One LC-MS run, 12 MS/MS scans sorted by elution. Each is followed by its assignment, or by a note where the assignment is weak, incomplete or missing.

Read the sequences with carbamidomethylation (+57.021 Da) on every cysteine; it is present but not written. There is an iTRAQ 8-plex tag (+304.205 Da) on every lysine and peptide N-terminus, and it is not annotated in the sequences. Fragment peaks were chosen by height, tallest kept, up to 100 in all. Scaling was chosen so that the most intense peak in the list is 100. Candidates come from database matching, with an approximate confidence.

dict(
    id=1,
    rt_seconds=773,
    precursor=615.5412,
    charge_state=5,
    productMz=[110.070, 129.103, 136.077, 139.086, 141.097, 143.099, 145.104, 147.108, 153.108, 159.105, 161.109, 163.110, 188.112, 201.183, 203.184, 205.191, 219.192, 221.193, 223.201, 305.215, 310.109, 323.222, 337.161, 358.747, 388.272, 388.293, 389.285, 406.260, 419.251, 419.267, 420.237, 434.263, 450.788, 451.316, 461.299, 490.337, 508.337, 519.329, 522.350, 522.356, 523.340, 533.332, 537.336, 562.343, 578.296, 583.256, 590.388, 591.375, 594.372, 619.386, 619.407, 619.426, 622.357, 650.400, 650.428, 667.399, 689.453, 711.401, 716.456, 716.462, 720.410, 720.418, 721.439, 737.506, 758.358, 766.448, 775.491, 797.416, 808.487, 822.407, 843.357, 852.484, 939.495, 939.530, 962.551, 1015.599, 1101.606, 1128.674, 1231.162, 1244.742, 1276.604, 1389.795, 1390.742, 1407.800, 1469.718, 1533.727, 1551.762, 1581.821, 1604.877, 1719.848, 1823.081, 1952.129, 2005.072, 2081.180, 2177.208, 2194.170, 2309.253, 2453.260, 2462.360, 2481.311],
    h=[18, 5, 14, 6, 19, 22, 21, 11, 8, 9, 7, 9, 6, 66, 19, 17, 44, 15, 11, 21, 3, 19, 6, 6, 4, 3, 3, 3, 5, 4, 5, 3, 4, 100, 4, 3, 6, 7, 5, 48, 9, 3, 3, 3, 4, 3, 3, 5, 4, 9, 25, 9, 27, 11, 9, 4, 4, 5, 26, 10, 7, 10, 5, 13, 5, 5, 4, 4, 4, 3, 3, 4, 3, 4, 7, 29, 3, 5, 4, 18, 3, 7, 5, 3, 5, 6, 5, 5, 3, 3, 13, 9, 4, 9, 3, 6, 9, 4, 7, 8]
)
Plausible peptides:
* KYDLN(deam)FKEENNN(deam)GAAK 0.60
* KYDLN(deam)FKEENN(deam)NGAAK 0.10
* KYDLN(deam)FKEEN(deam)NNGAAK 0.10
* KYDLN(deam)FKEENNNGAAK as its M+1 isotope 0.10
Fragment matches for the first candidate:
mz,ion
451.316,y1
522.356,y2
737.506,b1
450.788,b2++
1015.599,b3
1128.674,b4
622.357,b5++
1823.081,b7
1952.129,b8
2081.180,b9
2309.253,b11
2481.311,b13
2177.208,b10-H2O
808.487,int. LN(deam)FK
136.077,Imm-Y

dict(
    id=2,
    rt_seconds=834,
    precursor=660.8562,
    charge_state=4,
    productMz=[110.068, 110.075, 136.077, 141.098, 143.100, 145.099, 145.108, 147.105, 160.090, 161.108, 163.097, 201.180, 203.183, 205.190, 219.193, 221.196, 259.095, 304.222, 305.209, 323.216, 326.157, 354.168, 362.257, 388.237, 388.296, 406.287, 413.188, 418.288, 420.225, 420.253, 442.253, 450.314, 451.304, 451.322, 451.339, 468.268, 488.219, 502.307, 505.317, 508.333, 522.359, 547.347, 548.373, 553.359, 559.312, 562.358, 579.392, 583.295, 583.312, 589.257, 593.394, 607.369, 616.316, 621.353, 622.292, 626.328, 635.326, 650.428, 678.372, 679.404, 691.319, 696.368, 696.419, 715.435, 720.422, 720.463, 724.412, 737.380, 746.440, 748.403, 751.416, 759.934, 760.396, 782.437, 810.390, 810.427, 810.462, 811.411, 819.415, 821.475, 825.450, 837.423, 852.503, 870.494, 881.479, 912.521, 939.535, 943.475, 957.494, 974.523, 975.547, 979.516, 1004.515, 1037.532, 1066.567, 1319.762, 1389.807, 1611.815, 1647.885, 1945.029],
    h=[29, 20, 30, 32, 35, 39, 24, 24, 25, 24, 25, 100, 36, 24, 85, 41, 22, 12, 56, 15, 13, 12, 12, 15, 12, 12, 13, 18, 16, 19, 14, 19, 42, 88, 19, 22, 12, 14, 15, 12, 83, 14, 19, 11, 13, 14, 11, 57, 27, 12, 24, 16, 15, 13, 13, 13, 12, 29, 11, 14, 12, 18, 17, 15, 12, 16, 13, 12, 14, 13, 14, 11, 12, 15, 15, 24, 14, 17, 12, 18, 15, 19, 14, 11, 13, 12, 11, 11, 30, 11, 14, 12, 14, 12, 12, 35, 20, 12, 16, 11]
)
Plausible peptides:
* YDLNFKEENNN(deam)GAAK 0.65
* YDLNFKEENN(deam)NGAAK 0.15
* YDLNFKEEN(deam)NNGAAK 0.05
Fragment matches for the first candidate:
mz,ion
451.322,y1
522.359,y2
593.394,y3
1945.029,y12
468.268,b1
583.295,b2
810.427,b4
957.494,b5
1389.807,b6
759.934,b7++
1647.885,b8
881.479,b9++
748.403,y5-NH3
678.372,b3-H2O
751.416,b7-NH3++
782.437,a4
136.077,Imm-Y

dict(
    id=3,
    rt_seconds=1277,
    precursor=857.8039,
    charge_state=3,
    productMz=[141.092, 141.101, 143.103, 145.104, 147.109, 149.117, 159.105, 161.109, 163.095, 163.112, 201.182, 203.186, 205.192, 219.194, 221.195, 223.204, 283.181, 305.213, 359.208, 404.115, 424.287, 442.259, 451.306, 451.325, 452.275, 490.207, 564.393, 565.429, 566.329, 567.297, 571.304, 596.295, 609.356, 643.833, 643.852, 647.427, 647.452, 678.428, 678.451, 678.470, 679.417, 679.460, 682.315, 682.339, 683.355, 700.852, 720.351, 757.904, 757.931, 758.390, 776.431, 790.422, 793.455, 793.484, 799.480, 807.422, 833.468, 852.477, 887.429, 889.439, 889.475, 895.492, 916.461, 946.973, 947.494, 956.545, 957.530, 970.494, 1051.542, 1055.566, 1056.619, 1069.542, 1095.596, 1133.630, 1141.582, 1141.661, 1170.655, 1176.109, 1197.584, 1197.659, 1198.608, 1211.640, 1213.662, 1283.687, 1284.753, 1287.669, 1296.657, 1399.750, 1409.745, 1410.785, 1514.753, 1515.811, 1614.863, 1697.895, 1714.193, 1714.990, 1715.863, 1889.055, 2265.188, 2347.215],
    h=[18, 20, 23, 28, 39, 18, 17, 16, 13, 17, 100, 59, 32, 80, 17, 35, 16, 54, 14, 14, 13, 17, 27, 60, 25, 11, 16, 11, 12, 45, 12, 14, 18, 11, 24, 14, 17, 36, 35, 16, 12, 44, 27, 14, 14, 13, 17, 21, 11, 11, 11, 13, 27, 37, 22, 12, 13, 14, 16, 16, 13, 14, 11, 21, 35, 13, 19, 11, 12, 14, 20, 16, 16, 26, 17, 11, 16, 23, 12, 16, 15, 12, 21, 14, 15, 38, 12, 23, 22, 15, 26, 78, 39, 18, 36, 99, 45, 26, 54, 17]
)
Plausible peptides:
* FDDKGDLDVYN(deam)NLK as its M+2 isotope 0.45
* FDDKGDLDVYNN(deam)LK as its M+2 isotope 0.30
Fragment matches for the first candidate:
mz,ion
451.325,y1
564.393,y2
678.451,y3
793.484,y4
956.545,y5
1170.655,y7
452.275,b1
567.297,b2
682.339,b3
643.852,b6++
1399.750,b7
757.904,b8++
807.422,b9++
776.431,y4-NH3
1051.542,b13-NH3++
424.287,a1
305.213,cleaved tag
679.460,y3 13C

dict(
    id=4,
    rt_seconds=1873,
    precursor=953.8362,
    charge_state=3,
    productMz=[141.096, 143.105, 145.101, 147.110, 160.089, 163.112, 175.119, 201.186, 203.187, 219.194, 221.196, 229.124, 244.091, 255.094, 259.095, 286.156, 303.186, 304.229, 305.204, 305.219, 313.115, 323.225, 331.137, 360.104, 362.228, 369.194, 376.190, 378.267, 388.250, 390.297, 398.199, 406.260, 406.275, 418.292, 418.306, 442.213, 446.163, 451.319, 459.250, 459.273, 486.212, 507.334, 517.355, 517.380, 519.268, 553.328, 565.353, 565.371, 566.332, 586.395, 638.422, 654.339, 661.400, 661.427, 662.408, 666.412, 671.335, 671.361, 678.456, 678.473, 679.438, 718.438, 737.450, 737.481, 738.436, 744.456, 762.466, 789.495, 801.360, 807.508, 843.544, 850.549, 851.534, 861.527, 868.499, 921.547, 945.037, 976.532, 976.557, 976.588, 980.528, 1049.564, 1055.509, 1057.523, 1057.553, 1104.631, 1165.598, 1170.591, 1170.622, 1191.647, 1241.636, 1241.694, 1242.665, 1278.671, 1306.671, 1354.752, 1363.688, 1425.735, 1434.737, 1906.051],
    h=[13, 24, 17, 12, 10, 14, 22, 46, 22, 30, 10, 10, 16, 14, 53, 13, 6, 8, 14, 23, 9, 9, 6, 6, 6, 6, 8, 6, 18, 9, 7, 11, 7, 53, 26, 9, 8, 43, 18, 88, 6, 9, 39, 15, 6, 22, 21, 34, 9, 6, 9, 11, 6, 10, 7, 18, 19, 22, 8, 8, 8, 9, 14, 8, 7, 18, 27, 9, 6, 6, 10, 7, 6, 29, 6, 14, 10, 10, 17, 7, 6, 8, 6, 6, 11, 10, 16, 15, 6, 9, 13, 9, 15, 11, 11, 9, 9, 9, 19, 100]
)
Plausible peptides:
* IVSGTVDQSDGAFLDEN(deam)QLNK 0.60
* IVSGTVDQSDGAFLDENQ(deam)LNK 0.20
* IVSGTVDQSDGAFLDENQLN(deam)K 0.05
The site of the modification is ambiguous.
Fragment matches for the first candidate:
mz,ion
451.319,y1
565.353,y2
678.456,y3
921.547,y5
1165.598,y7
1278.671,y8
1425.735,y9
418.292,b1
661.427,b4
762.466,b5
861.527,b6
976.557,b7
1104.631,b8
1191.647,b9
1306.671,b10
1363.688,b11
1434.737,b12
586.395,b3-H2O
744.456,b5-H2O
390.297,a1
244.091,int. DGA
360.104,int. DEN(deam)

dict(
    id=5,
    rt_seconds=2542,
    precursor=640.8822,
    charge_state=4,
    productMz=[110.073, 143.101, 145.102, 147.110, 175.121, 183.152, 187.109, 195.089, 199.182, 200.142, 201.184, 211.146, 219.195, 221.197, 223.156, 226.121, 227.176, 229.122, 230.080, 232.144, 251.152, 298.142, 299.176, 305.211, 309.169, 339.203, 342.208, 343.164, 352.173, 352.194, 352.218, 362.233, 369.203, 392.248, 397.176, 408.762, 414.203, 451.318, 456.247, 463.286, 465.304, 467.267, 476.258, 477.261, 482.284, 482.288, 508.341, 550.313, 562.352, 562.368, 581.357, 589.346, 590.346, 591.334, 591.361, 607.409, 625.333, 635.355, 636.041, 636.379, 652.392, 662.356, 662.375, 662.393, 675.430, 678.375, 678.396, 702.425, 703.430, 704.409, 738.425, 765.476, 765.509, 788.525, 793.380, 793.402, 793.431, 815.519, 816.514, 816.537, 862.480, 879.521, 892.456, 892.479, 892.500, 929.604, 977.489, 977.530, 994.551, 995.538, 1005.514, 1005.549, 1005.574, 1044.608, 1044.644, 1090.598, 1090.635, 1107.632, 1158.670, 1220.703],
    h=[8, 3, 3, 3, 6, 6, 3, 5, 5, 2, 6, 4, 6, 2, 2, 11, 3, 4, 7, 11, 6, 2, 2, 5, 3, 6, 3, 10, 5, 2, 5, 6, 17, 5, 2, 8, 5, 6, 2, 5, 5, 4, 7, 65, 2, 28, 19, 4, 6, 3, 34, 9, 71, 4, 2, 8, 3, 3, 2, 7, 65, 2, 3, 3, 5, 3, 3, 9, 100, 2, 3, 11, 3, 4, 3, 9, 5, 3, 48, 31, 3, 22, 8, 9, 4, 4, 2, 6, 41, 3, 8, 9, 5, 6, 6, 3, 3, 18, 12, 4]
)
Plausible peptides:
* SASQN(deam)VIPQLQSALPLVGK as its M+1 isotope 0.70
Fragment matches:
mz,ion
451.318,y1
508.341,y2
607.409,y3
392.248,b1
463.286,b2
550.313,b3
678.375,b4
793.402,b5
892.456,b6
1005.549,b7
636.379,precursor-NH3++++
305.211,cleaved tag

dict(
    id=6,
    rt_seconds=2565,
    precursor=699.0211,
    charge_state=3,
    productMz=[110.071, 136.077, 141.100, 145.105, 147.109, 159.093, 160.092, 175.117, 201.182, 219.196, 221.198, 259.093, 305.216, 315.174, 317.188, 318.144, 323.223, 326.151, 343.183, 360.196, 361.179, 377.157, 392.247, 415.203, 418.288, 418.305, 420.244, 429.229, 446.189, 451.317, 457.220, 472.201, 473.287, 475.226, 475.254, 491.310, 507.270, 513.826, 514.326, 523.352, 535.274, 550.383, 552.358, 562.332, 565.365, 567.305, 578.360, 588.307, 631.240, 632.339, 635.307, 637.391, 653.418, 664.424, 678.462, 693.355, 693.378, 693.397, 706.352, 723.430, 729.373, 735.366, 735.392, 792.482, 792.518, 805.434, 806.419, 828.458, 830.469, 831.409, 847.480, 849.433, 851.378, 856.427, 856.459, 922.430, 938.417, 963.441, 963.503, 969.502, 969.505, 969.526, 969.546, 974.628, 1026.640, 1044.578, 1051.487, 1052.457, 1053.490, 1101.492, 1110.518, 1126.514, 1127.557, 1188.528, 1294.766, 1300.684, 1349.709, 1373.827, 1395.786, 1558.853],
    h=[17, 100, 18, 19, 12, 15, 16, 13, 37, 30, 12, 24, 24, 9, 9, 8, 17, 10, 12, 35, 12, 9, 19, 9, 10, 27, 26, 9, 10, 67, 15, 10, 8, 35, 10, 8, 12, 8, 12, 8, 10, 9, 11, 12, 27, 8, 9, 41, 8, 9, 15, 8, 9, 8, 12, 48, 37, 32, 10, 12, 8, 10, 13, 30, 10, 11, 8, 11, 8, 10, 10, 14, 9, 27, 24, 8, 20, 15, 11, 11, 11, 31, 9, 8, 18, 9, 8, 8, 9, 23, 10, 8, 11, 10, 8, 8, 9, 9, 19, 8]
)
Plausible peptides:
* SVSDYLYNNFLN(deam)GQR 0.98
Elemental formula: C86[13C]7H139N24[15N]O30; Calculated monoisotopic mass: 2094.0325 Da
Fragment matches:
mz,ion
175.117,y1
360.196,y3
475.226,y4
588.307,y5
735.366,y6
849.433,y7
963.441,y8
1126.514,y9
392.247,b1
491.310,b2
693.378,b4
856.427,b5
969.526,b6
693.355,precursor-NH3+++
136.077,Imm-Y

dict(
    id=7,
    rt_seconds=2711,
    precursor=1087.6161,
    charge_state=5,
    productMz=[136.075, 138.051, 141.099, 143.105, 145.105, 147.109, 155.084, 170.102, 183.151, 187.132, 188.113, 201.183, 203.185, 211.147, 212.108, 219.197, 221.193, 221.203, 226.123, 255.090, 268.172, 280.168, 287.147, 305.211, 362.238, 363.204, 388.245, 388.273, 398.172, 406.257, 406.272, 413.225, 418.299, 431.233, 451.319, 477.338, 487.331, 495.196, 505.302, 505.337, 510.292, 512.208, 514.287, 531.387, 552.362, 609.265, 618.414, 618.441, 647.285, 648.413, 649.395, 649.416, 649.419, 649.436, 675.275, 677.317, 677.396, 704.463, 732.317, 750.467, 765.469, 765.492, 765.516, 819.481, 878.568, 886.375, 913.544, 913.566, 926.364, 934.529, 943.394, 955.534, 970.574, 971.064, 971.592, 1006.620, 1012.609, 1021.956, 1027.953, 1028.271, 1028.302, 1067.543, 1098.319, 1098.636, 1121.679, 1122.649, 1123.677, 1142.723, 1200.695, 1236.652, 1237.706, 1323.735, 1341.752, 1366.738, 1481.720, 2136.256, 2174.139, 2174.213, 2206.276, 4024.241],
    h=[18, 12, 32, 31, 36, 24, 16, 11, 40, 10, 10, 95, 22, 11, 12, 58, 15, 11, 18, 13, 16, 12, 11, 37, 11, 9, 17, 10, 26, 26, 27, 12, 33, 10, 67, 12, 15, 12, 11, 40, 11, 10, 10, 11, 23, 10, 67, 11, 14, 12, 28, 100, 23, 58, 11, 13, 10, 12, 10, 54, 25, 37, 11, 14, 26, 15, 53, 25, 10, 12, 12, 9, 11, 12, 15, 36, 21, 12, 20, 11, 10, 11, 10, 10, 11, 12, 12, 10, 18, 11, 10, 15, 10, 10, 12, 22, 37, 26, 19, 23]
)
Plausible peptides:
* TVLFLQN(deam)DGTLKPVAIELSKPNPQGDNYGPISTVYTPTK 0.70
* TVLFLQNDGTLKPVAIELSKPNPQGDNYGPISTVYTPTK as its M+1 isotope 0.05
A deamidated peptide is hard to tell from a heavier isotope of the unmodified one.
Fragment matches for the first candidate:
mz,ion
451.319,y1
552.362,y2
649.419,y3
750.467,y4
913.544,y5
1012.609,y6
1200.695,y8
406.257,b1
505.337,b2
618.414,b3
765.492,b4
878.568,b5
1006.620,b6
970.574,b12++
2136.256,b14
1027.953,b20+++
1098.319,b22+++
4024.241,b29
268.172,y2-NH3++
477.338,a2
431.233,int. YGPI
510.292,int. PVAIE
512.208,int. PQGDN
609.265,int. PNPQGD
675.275,int. PQGDNY
704.463,int. GTLK
136.075,Imm-Y
305.211,cleaved tag

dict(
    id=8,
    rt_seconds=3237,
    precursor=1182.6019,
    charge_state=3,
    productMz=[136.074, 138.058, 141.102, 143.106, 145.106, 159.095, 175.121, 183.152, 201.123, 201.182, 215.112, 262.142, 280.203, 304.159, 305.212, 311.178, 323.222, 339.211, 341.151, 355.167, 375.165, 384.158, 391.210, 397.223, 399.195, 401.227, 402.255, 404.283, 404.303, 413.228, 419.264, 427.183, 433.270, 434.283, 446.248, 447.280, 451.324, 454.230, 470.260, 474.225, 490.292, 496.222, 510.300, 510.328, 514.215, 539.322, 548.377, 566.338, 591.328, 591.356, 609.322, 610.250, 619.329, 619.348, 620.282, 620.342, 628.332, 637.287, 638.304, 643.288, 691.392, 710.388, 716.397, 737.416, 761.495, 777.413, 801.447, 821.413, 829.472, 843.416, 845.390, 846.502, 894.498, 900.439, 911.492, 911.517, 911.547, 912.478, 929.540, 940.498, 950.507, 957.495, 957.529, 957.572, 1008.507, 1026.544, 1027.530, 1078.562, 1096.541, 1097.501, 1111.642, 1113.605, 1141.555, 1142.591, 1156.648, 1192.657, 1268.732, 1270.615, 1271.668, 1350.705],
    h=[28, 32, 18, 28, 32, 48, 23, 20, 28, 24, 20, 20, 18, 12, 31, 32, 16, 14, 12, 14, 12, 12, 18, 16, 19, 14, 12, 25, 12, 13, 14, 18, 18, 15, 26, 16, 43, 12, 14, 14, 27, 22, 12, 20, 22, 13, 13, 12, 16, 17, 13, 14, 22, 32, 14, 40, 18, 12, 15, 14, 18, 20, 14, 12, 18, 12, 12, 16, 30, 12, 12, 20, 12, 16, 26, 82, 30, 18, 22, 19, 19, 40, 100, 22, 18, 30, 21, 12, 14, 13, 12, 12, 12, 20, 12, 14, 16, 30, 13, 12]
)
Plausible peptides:
* QGEPLQPGVGYYVWPLWEDN(deam)GGLTLGHTR as its M+1 isotope 0.75
Fragment matches:
mz,ion
175.121,y1
413.228,y3
911.517,y9
1026.544,y10
1141.555,y11
1270.615,y12
433.270,b1
490.292,b2
619.329,b3
716.397,b4
829.472,b5
957.529,b6
1008.507,y10-H2O
940.498,b6-NH3
1192.657,b9-H2O
929.540,a6
384.158,int. GYY
397.223,int. WPL
136.074,Imm-Y
305.212,cleaved tag

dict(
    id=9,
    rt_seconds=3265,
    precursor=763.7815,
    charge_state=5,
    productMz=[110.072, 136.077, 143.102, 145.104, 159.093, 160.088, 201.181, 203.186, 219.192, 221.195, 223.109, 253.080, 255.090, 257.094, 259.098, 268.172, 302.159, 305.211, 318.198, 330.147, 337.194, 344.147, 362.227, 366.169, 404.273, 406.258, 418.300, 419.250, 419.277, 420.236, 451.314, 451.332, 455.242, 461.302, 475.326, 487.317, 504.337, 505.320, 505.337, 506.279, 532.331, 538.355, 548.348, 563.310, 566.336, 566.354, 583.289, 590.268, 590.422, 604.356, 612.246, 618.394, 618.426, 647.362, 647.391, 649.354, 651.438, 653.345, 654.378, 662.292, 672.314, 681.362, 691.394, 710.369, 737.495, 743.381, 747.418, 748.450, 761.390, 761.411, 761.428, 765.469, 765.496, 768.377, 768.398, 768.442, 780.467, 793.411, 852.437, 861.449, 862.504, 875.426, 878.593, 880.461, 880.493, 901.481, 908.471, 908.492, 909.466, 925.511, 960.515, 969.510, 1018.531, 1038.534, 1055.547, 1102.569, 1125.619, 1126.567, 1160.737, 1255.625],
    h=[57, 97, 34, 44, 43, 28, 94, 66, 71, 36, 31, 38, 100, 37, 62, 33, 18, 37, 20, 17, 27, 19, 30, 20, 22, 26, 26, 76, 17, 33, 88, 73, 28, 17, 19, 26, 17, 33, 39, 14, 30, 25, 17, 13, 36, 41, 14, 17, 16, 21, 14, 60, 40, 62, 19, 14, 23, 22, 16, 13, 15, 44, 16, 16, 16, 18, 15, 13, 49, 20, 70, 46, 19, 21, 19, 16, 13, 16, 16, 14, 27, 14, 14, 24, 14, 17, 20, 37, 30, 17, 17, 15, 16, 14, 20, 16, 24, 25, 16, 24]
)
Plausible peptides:
* NIDNFFAENEMLAFSM(ox)HVVPGISYSN(deam)DK 0.40
* NIDNFFAENEM(ox)LAFSMHVVPGISYSN(deam)DK 0.35
* NIDNFFAENEMLAFSMHVVP(ox)GISYSN(deam)DK 0.10
The site of the modification is ambiguous.
Fragment matches for the first candidate:
mz,ion
451.314,y1
566.354,y2
681.362,y3
768.398,y4
419.250,b1
532.331,b2
647.362,b3
761.411,b4
908.471,b5
1055.547,b6
1126.567,b7
1255.625,b8
875.426,y13-H2O++
743.381,b4-H2O
1038.534,b6-NH3
504.337,a2
110.072,Imm-H
136.077,Imm-Y
305.211,cleaved tag

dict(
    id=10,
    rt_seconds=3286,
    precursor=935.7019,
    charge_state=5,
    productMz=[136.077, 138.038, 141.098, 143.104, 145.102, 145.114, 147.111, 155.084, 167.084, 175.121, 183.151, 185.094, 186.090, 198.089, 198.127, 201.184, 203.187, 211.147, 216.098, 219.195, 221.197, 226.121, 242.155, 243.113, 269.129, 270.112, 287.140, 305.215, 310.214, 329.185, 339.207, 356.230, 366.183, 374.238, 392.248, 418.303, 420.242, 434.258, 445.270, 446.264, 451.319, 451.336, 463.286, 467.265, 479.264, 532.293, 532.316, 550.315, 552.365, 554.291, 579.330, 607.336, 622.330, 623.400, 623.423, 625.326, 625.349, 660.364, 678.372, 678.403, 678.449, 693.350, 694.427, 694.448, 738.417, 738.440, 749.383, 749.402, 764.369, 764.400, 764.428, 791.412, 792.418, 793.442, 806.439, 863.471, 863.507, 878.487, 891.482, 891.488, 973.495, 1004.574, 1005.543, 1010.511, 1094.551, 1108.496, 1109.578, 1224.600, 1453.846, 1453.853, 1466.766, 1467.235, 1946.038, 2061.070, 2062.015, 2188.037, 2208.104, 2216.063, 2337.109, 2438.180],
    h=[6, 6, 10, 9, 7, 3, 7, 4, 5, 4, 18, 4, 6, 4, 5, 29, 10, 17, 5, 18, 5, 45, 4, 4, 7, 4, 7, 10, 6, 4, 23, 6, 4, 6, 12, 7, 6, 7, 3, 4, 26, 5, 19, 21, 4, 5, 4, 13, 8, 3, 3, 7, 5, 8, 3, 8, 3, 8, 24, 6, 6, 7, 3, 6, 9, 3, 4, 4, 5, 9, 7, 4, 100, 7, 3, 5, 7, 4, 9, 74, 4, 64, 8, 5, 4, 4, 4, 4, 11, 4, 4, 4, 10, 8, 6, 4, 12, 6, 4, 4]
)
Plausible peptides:
* SASQNVIPQLQSALPLVGQTEFN(deam)TFEDVRDLYEGGIK as its M+1 isotope 0.80
Fragment matches:
mz,ion
451.319,y1
678.449,y4
1453.846,y10
1946.038,y14
973.495,y14++
2061.070,y15
2208.104,y16
2337.109,y17
2438.180,y18
1466.766,y23++
392.248,b1
463.286,b2
550.315,b3
678.372,b4
792.418,b5
891.482,b6
1004.574,b7
445.270,b2-H2O
532.293,b3-H2O
660.364,b4-H2O
764.428,a5
310.214,int. VIP
329.185,int. LQS
467.265,int. PQLQ
554.291,int. PQLQS
136.077,Imm-Y
305.215,cleaved tag

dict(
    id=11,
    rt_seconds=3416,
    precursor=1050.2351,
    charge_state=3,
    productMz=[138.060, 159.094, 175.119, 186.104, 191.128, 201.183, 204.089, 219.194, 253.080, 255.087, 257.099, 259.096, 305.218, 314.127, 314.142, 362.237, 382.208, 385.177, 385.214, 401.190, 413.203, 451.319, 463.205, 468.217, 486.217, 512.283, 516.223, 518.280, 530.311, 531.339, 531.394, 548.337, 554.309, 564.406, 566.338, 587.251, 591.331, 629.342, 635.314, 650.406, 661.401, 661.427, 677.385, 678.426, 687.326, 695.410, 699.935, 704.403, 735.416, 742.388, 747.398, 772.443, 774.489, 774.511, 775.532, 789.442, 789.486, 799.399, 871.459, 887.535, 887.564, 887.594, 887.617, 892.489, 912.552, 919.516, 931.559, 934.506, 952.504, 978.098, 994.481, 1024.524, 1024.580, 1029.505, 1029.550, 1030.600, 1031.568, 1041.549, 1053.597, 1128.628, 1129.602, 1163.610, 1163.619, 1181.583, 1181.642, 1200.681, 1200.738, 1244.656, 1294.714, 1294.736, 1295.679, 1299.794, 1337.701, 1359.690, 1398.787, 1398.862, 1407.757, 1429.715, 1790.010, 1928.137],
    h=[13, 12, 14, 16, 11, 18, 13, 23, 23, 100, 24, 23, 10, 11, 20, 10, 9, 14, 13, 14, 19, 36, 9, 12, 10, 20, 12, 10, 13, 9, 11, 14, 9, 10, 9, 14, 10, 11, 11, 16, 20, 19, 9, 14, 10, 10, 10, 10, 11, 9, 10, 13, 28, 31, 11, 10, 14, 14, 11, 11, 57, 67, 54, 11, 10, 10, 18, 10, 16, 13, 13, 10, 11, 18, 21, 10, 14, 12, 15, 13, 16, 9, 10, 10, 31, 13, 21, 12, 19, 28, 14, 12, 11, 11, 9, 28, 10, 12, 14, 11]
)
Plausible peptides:
* LLEEYTQILVVNADN(deam)VGSNQLQNIR 0.80
Fragment matches:
mz,ion
175.119,y1
530.311,y4
1029.550,y9
1128.628,y10
1429.715,y13
871.459,y16++
531.394,b2
789.486,b4
1053.597,b6
1181.642,b7
1294.714,b8
385.214,y3-NH3
934.506,b5-H2O
1163.619,b7-H2O

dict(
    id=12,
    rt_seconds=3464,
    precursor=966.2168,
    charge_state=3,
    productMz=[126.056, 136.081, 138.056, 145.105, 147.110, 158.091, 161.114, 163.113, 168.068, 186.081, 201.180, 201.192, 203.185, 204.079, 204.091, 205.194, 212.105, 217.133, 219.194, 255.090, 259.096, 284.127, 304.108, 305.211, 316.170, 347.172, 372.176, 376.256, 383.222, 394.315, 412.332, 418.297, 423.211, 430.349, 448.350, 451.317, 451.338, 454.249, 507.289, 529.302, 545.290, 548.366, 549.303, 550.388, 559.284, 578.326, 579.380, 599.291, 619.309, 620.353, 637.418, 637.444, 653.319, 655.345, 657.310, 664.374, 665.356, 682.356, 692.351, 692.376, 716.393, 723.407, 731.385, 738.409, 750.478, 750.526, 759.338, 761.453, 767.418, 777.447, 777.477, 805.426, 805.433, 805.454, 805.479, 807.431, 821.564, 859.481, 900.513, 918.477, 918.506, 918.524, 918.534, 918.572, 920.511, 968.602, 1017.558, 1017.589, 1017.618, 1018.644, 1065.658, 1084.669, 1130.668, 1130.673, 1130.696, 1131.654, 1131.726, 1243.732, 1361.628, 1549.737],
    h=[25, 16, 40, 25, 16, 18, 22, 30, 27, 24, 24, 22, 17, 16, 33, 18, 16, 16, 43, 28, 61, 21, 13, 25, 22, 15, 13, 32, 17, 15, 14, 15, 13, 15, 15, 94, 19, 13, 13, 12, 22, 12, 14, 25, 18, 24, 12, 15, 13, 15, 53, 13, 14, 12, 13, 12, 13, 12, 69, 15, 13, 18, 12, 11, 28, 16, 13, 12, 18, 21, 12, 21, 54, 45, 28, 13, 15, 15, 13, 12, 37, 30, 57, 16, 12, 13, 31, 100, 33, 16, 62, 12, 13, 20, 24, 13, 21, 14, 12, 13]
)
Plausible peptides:
* ASN(deam)NLLVILEETGGNPFAISVK as its M+1 isotope 0.70
* ASNN(deam)LLVILEETGGN(deam)PFAISVK 0.10
* ASN(deam)NLLVILEETGGN(deam)PFAISVK 0.05
Fragment matches for the first candidate:
mz,ion
451.317,y1
550.388,y2
637.418,y3
968.602,y6
1065.658,y7
692.351,b4
805.433,b5
918.524,b6
1017.589,b7
1130.673,b8
900.513,b6-H2O
372.176,int. LEE
305.211,cleaved tag

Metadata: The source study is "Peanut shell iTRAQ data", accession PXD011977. Taxon: Arachis hypogaea. iTRAQ-labelled peptides pooled, fractionated by high-pH (pH 9.8) reversed-phase HPLC on a Prominence system, fractions analysed on a TripleTOF 5600. Experimental condition: run type: fraction series; material: shell; extract: high-pH reversed-phase peptide fraction; itraq channels: mixed treatment conditions. The sample was digested using trypsin. Spectra were acquired on TripleTOF 5600.